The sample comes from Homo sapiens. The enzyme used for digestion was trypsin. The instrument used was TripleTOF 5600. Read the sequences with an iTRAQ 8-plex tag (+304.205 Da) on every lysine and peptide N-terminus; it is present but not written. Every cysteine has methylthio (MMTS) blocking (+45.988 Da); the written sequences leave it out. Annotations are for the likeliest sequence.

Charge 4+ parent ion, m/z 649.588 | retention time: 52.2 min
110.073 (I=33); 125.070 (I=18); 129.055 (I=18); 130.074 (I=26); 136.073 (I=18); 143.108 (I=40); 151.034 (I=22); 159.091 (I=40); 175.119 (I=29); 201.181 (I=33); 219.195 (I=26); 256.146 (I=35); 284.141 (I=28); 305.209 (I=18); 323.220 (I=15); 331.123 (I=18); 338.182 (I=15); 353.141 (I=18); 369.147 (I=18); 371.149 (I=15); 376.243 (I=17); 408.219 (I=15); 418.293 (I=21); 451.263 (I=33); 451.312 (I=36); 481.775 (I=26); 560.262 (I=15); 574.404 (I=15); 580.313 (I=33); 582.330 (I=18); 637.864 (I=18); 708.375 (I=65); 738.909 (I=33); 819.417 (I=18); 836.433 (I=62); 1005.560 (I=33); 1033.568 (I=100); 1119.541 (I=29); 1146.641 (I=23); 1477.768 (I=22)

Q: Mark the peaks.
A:
159.091	immonium W
175.119	y1
256.146	PW-CO internal
284.141	PW internal
331.123	QSD internal
338.182	y2
418.293	b1
451.263	y3
481.775	b6(2+)
574.404	b2
580.313	y4
637.864	b9(2+)
708.375	y5
836.433	y6
1033.568	b7
1119.541	y8
1146.641	b8

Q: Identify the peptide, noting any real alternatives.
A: IREGMAALQSDPWQQELYR (confidence 99%)

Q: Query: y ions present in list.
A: y1, y2, y3, y4, y5, y6 and y8.

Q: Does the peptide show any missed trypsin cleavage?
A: 1 in total, after R2.